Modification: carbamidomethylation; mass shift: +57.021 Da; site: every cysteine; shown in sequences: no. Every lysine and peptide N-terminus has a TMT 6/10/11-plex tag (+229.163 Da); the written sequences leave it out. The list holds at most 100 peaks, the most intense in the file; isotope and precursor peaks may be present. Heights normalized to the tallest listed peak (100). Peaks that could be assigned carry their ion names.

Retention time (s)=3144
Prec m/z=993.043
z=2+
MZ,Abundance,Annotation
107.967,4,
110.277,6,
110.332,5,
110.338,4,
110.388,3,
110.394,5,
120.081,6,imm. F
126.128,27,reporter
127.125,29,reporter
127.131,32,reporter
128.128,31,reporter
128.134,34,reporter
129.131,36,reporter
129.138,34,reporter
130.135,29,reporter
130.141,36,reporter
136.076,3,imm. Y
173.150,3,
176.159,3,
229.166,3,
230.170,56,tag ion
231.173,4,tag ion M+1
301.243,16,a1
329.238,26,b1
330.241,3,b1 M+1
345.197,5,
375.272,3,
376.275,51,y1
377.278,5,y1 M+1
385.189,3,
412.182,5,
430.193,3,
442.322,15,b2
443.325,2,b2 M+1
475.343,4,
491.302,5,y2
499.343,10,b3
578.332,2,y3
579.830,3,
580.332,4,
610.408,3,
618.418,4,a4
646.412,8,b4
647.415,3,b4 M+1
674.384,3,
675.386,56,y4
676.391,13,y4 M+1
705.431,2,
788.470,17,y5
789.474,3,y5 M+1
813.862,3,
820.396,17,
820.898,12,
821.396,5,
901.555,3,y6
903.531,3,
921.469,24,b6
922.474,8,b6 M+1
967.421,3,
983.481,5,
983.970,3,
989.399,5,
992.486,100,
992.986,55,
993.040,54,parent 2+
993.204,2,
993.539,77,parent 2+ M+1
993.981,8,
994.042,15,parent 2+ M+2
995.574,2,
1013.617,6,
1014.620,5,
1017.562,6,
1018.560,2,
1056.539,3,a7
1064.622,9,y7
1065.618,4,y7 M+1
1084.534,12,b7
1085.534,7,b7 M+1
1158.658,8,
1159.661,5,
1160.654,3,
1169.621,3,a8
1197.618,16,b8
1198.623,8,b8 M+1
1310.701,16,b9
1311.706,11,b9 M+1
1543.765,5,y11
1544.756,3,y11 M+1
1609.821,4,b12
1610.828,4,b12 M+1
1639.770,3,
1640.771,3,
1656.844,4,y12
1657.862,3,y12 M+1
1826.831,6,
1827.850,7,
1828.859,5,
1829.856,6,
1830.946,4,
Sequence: VLGFCDYILPSDK [very high, 99%]
Mods: only the fixed ones
Molecular formula: C86[13C]8H147N17[15N]2O25S
Intensity explained: 71%
Bonds covered: 11 of 12
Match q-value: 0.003
Neutral mass: 1984.071 Da
Stretches of unproven order: C5-D6

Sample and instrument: Source organism: Eriocheir sinensis. Conditions of this sample: material: androgenic gland. The proteins underwent trypsin digestion. Acquired on Q Exactive HF with HCD.